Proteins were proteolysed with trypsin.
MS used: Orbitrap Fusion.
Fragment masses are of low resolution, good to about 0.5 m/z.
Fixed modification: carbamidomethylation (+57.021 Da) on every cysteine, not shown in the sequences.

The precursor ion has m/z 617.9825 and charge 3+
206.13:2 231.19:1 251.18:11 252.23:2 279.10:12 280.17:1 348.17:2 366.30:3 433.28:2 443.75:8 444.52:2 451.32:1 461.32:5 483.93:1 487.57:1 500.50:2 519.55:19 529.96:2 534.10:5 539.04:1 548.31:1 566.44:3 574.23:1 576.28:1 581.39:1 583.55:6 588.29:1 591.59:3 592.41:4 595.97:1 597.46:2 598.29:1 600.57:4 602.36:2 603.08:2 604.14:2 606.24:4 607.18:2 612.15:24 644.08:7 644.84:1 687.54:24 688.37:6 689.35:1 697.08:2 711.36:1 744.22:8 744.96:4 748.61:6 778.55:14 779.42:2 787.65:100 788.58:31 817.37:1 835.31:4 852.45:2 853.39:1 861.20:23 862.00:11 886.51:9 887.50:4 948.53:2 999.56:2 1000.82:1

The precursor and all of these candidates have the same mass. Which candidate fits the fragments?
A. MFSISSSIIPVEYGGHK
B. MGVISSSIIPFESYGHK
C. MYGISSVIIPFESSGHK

MFSISSSIIPVEYGGHK (A).

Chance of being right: 99%
Fragment assignments: 886.51 = y8, 443.75 = y8 2+, 600.57 = y11 2+ +SII, 644.08 = y12 2+ +S, 687.54 = y13 2+ +S, 744.22 = y14 2+ +I, 787.65 = y15 2+ +S, 861.20 = y16 2+ +F, 279.10 = b2 +MF, 366.30 = b3 +S, 566.44 = b5 +IS, 778.55 = y15-H2O 2+, 519.55 = y15-H2O 3+, 348.17 = b3-H2O, 461.32 = b4-H2O, 835.31 = b8-H2O, 251.18 = a2, 612.15 = p-H2O 3+, 887.50 = y8 13C